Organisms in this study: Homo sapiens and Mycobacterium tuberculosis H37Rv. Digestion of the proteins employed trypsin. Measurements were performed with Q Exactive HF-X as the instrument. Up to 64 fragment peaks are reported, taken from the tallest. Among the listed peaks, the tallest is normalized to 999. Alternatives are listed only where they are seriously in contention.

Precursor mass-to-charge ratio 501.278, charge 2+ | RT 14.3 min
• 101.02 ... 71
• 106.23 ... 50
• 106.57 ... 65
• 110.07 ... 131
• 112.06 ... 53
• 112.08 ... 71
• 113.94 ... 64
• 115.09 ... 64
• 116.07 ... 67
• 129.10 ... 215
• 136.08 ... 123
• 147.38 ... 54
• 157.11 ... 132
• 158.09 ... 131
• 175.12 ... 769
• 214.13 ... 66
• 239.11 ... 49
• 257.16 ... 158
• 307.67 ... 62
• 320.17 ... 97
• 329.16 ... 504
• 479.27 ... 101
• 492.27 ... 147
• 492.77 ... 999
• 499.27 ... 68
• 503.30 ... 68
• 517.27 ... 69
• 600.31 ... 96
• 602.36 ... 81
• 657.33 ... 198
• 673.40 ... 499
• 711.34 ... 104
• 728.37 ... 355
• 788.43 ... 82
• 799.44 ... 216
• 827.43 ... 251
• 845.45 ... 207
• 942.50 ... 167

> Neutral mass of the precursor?
1000.541 Da. Working: subtract the proton mass 1.00728 from the m/z, then multiply by 2.

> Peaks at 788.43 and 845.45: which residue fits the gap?
A gap of 57.02 fits glycine (G), residue mass 57.02.

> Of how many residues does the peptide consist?
Peptide length = 10 residues.

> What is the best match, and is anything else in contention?
- RGDAVTGAVR - 99%

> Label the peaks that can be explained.
175.12 = y1, 503.30 = y5, 602.36 = y6, 673.40 = y7, 788.43 = y8, 845.45 = y9, 214.13 = b2, 329.16 = b3, 499.27 = b5, 600.31 = b6, 657.33 = b7, 728.37 = b8, 827.43 = b9, 157.11 = y1-H2O, 158.09 = y1-NH3, 257.16 = y2-NH3, 320.17 = b7-H2O²⁺, 711.34 = b8-NH3, 799.44 = a9, 492.27 = precursor-H2O²⁺, 492.77 = precursor-NH3²⁺

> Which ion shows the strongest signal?
The peak at m/z 492.77 belongs to precursor-NH3²⁺, i.e. the whole peptide after loss of ammonia.

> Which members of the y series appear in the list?
y1, y5, y6, y7, y8 and y9.

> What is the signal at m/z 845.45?
At m/z 845.45: y9, corresponding to the last 9 residues (GDAVTGAVR), charge 1+.

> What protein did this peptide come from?
Transcription termination factor Rho (rho, P9WHF3, Mycobacterium tuberculosis), residues 265 to 274.